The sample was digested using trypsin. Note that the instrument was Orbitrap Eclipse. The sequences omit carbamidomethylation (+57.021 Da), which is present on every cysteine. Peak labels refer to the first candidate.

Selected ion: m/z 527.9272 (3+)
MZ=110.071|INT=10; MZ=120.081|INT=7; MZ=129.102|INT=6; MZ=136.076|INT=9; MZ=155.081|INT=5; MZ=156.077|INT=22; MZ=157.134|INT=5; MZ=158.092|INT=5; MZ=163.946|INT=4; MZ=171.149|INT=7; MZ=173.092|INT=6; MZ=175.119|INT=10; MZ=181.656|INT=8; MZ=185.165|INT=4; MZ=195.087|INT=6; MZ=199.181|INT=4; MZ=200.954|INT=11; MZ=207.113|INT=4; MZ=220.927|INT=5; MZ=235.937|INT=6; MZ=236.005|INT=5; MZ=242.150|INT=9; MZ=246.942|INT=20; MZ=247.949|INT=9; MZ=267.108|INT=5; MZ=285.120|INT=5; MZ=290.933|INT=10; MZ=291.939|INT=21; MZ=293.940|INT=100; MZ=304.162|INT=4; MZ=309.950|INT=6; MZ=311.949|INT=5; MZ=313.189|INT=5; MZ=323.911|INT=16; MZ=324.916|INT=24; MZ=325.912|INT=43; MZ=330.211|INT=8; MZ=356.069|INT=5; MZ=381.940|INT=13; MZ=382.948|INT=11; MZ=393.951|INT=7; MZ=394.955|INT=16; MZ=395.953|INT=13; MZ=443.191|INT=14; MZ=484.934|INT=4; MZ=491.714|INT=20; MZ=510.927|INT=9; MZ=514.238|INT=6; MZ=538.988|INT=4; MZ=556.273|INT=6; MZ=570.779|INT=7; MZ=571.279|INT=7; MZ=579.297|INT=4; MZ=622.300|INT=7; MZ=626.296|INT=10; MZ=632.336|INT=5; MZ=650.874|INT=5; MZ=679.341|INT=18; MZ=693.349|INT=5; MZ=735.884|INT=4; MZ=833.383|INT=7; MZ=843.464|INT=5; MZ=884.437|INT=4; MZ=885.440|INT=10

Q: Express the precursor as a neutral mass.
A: Using (m/z − 1.00728) × 3, the mass is 1580.760 Da.

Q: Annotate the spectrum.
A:
Imm-H 110.071
Imm-Y 136.076
y1 156.077
a2 173.092
y2-H2O 267.108
y2 285.120
y4 443.191
y9++ 514.238
y5 556.273
y10++ 570.779
y10++ isotope 571.279
y11-NH3++ 626.296
y7 833.383

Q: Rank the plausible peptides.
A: EALQLGHNYIGTEH
How sure: 99%